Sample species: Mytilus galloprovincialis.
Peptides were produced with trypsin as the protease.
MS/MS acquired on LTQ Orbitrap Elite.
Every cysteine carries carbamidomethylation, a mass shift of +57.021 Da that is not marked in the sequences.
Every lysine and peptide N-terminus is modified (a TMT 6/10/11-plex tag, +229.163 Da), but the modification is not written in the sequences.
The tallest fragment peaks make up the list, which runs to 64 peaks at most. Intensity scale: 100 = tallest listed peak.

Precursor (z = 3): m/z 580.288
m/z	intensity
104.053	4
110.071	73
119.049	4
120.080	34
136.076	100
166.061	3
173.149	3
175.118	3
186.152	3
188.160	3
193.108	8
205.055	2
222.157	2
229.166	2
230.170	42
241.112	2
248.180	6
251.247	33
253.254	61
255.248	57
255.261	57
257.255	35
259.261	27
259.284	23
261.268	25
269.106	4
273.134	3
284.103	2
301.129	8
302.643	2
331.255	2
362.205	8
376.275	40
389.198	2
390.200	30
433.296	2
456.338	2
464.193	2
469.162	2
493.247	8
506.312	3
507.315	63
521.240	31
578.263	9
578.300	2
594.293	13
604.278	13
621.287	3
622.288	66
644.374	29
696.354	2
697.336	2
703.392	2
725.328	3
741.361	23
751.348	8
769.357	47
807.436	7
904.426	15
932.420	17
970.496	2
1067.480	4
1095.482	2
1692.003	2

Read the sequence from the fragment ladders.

Precursor (3+) at m/z 580.288: neutral mass 1737.842 Da.

Start at 19.018 (water plus a proton) and follow the y series from the C-terminus:
y1 376.275: +357.257 = K(+229.16)
y2 507.315: +131.040 = M
y3 644.374: +137.059 = H
y4 807.436: +163.062 = Y
y5 970.496: +163.060 = Y
Step from the final y ion to the whole peptide (MH+): 768.35 = a gap (residues unknown)

With a proton (1.007) as the starting point, the b ladder from the N-terminus reads:
b1 390.200: +389.193 = C(+57.02) with the terminal +229.16
b2 521.240: +131.040 = M
b3 622.288: +101.048 = T
b4 769.357: +147.069 = F
b5 932.420: +163.063 = Y
b6 1095.482: +163.062 = Y
Difference between MH+ less water and the last b ion: 625.36 = a gap (residues unknown)

The matched peptide is CMTFYYHMK, calculated mass 1737.845 Da.

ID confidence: 0.99
Ions assigned:
104.05 Imm-M
110.07 Imm-H
120.08 Imm-F
136.08 Imm-Y
230.17 whole tag
241.11 int. HM-CO
269.11 int. HM
273.13 int. YH-CO
301.13 int. YH
362.21 a1+
376.28 y1+
390.20 b1+
464.19 int. YYH
493.25 a2+
507.32 y2+
521.24 b2+
594.29 a3+
604.28 b3-H2O+
622.29 b3+
644.37 y3+
741.36 a4+
751.35 b4-H2O+
769.36 b4+
807.44 y4+
904.43 a5+
932.42 b5+
970.50 y5+
1067.48 a6+
1095.48 b6+